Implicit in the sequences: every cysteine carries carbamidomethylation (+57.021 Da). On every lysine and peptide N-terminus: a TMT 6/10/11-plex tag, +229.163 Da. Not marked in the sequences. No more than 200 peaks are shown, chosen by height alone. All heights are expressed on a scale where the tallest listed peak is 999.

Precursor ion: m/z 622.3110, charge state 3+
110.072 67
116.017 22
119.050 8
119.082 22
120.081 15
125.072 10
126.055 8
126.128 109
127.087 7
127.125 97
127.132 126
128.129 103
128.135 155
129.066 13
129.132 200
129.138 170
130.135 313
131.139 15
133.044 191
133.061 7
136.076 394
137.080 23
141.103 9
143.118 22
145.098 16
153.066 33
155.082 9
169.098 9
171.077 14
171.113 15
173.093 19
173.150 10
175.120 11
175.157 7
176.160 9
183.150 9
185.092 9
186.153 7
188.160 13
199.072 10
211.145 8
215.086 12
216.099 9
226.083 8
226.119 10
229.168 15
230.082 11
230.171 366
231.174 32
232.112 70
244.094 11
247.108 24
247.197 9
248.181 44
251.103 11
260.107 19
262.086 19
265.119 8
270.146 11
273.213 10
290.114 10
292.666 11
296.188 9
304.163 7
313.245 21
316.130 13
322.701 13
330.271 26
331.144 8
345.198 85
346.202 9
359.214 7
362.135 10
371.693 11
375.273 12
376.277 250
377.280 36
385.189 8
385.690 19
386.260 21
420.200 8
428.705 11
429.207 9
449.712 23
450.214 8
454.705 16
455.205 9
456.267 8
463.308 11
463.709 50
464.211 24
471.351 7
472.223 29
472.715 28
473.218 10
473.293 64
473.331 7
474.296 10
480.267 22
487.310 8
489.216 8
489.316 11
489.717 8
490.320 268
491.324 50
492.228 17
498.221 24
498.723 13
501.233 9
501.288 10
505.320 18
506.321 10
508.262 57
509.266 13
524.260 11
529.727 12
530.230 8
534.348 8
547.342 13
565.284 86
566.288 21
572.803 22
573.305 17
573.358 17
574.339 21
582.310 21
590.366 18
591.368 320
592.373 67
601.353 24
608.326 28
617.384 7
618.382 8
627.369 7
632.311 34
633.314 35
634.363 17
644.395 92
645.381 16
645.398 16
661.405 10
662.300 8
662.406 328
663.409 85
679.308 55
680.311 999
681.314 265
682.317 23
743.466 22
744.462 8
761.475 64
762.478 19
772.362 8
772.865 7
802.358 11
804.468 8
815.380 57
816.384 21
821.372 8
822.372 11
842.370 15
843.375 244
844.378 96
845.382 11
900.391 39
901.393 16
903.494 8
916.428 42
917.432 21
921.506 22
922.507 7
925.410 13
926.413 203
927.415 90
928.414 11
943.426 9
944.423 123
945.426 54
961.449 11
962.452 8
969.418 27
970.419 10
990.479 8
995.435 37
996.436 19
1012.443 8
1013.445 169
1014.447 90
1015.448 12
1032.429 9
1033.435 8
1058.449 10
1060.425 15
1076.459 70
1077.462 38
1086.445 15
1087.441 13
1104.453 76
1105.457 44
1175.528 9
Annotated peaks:
376.277 y1 +K
490.320 y2 +N
591.368 y3 +T
296.188 y3 2+
662.406 y4 +A
761.475 y5 +V
921.506 y6 +C
345.198 b1 +D
508.262 b2 +Y
565.284 b3 +G
680.311 b4 +N(deam)
843.375 b5 +Y
944.423 b6 +T
1104.453 b7 +C
473.293 y2-NH3
573.358 y3-H2O
574.339 y3-NH3
644.395 y4-H2O
645.381 y4-NH3
322.701 y4-H2O 2+
743.466 y5-H2O
903.494 y6-H2O
662.300 b4-H2O
926.413 b6-H2O
1086.445 b7-H2O
480.267 a2
815.380 a5
916.428 a6
1076.459 a7
143.118 internal VA-CO
145.098 internal AT-CO
155.082 internal AT-H2O
171.113 internal VA
173.093 internal AT
216.099 internal TN
232.112 internal CV-CO
247.108 internal YT-H2O
260.107 internal CV
262.086 internal TC
265.119 internal YT
331.144 internal CVA
133.044 immonium C(cam)
136.076 immonium Y
230.171 intact tag
126.128 reporter
127.125 reporter
127.132 reporter
128.129 reporter
128.135 reporter
129.132 reporter
129.138 reporter
130.135 reporter
131.139 reporter
137.080 immonium Y isotope
231.174 intact tag isotope
346.202 b1 isotope
377.280 y1 isotope
474.296 y2-NH3 isotope
491.324 y2 isotope
509.266 b2 isotope
566.288 b3 isotope
592.373 y3 isotope
645.398 y4-H2O isotope
663.409 y4 isotope
681.314 b4 isotope
682.317 b4 2nd isotope
744.462 y5-H2O isotope
762.478 y5 isotope
816.384 a5 isotope
844.378 b5 isotope
845.382 b5 2nd isotope
917.432 a6 isotope
922.507 y6 isotope
927.415 b6-H2O isotope
928.414 b6-H2O 2nd isotope
945.426 b6 isotope
1077.462 a7 isotope
1087.441 b7-H2O isotope
1105.457 b7 isotope
Peptide matches: {"DYGN(deam)YTCVATNK": "firm"}
Precursor mass error: +1.8 ppm
Precursor neutral mass: 1863.911 Da
Order not fixed by the main ion series: none

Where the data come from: The sample was obtained from Mus musculus. Islet proteins digested, TMT labeled, sequential TiO2 enrichment of phosphopeptides and formerly sialylated N-linked glycopeptides; LC-MS/MS on Orbitrap Fusion Lumos and Q Exactive HF. Conditions of this sample: strain: C57BL/6J; material: pancreatic islets.